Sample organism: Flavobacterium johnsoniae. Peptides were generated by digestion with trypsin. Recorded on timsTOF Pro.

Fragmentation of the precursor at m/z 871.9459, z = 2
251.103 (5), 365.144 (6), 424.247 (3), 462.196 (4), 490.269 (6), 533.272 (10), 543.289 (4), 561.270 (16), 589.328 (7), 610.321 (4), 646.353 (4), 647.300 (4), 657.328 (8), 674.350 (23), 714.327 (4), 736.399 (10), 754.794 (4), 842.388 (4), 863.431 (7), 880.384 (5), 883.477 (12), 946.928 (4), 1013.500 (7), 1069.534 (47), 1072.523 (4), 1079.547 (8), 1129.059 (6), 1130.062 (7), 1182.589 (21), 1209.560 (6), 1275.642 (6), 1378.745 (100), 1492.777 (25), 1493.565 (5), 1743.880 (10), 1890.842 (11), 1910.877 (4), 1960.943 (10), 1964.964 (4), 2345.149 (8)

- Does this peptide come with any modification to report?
  No modifications to list.

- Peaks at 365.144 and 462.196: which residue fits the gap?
  Subtraction gives 97.052, which matches the residue mass of proline (P) (97.053).

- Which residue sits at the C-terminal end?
  K, that is, lysine.

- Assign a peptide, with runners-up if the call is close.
  SYNPVIGEFFVQNTK, 99%

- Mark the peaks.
  - y4, 490.269
- y5 +V, 589.328
- y6 +F, 736.399
- y7 +F, 883.477
- y9 +GE, 1069.534
- y12 +PVI, 1378.745
- y13 +N, 1492.777
- b2 +SY, 251.103
- b3 +N, 365.144
- b4 +P, 462.196
- b5 +V, 561.270
- b6 +I, 674.350
- b6-NH3, 657.328
- b8-H2O, 842.388
- a5, 533.272
- a6, 646.353
- precursor-NH3^2, 863.431

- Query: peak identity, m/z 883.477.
  The peak at m/z 883.477 is the ion y7, which here means the last 7 residues (FFVQNTK), charge 1+.

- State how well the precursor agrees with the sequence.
  Taking 871.9410 as the calculated m/z, the error equals +5.6 ppm.

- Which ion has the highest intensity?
  m/z 1378.745 represents y12, namely the last 12 residues (PVIGEFFVQNTK), charge 1+.

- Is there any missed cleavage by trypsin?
  The peptide contains none.